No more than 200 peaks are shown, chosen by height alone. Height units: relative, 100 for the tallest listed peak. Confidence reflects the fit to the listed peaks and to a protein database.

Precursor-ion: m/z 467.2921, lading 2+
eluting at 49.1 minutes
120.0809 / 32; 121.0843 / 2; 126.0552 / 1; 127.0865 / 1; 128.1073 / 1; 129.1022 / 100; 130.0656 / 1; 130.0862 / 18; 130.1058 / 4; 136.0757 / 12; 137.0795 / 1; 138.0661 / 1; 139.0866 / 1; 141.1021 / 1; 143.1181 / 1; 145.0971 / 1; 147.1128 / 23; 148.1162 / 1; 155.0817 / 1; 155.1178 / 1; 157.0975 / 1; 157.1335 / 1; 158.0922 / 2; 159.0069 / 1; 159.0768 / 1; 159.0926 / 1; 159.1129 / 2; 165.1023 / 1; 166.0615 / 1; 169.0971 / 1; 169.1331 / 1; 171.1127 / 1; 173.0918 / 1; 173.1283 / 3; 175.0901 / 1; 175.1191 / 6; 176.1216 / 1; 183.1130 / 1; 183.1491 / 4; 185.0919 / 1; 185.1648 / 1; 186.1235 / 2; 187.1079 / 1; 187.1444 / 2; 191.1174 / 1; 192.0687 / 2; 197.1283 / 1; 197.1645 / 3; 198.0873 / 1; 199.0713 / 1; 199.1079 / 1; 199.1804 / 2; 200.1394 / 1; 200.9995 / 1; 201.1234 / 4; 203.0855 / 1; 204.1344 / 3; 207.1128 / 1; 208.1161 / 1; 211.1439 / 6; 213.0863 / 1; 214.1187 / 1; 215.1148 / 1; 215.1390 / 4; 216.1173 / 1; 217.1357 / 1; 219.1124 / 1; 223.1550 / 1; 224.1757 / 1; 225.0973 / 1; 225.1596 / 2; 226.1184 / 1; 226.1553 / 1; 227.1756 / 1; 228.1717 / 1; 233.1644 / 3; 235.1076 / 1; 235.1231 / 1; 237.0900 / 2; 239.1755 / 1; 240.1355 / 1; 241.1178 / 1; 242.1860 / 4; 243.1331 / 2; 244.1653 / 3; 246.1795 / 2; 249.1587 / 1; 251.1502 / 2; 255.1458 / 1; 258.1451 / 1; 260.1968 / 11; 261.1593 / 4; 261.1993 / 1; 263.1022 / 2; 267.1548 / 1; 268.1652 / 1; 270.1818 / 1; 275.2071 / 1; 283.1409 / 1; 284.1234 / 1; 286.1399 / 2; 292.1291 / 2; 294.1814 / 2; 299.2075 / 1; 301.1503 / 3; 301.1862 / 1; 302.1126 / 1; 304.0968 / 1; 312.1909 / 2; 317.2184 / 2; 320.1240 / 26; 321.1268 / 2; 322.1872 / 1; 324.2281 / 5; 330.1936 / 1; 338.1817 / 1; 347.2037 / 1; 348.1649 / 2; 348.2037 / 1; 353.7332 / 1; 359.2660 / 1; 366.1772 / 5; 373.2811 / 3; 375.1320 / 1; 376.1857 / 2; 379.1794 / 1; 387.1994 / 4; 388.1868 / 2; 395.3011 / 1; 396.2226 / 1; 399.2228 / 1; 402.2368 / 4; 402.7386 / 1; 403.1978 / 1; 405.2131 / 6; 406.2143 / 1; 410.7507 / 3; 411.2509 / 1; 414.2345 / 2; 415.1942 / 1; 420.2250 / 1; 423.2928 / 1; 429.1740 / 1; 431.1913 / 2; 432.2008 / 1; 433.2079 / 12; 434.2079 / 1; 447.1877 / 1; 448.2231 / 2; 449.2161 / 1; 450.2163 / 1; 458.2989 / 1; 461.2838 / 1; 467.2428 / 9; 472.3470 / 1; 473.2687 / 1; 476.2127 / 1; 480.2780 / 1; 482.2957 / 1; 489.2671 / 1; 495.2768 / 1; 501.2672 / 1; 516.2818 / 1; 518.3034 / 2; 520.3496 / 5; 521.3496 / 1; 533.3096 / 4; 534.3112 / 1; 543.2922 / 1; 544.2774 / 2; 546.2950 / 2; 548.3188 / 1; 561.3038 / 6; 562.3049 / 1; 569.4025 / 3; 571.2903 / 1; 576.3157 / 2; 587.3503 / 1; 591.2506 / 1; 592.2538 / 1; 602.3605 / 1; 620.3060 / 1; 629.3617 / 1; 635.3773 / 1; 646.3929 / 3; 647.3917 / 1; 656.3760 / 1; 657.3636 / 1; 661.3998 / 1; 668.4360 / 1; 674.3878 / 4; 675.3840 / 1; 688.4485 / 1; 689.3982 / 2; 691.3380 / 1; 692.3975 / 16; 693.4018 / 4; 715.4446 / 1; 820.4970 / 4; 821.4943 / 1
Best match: LKGDFLLK
Match confidence: confident
PTMs: none | Formula: C45H76N10O11 | Monoisotopic mass: 932.5695 Da | Matched intensity: 58% | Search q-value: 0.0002 | Protein: Uncharacterized protein (TDE_2244, Q73KH4) | Species: Treponema denticola | Residues whose order the peaks leave open: none
Fragment matches:
  147.11 y1+
  260.20 y2+
  373.28 y3+
  520.35 y4+
  635.38 y5+
  692.40 y6+
  820.50 y7+
  410.75 y7++
  242.19 b2+
  299.21 b3+
  414.23 b4+
  561.30 b5+
  674.39 b6+
  129.10 y1-H2O+
  130.09 y1-NH3+
  402.24 y7-NH3++
  224.18 b2-H2O+
  225.16 b2-NH3+
  396.22 b4-H2O+
  199.11 b4-NH3++
  543.29 b5-H2O+
  544.28 b5-NH3+
  656.38 b6-H2O+
  657.36 b6-NH3+
  533.31 a5+
  646.39 a6+
  301.15 internal KGD
  320.12 internal GDF
  376.19 internal DFL
  433.21 internal GDFL
  489.27 internal DFLL
  120.08 immonium F
  121.08 immonium F iso1
  130.11 y1-H2O+ iso1
  148.12 y1+ iso1
  261.20 y2+ iso1
  321.13 internal GDF iso1
  402.74 y7-NH3++ iso1
  411.25 y7++ iso1
  434.21 internal GDFL iso1
  521.35 y4+ iso1
  534.31 a5+ iso1
  562.30 b5+ iso1
  647.39 a6+ iso1
  693.40 y6+ iso1
  821.49 y7+ iso1
Looks chimeric with: DLHPLLVK (2+), giving y2+ 246.18, y3+ 359.27, b3+ 366.18, y4+ 472.35, y5+ 569.40, b5+ 576.32, b6+ 689.40

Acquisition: Species: Treponema denticola ATCC 35405. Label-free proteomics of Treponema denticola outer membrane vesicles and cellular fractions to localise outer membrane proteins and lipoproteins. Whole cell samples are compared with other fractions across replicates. Sample conditions: strain: ATCC 35405. Proteins were proteolysed with trypsin. Spectra from Q Exactive.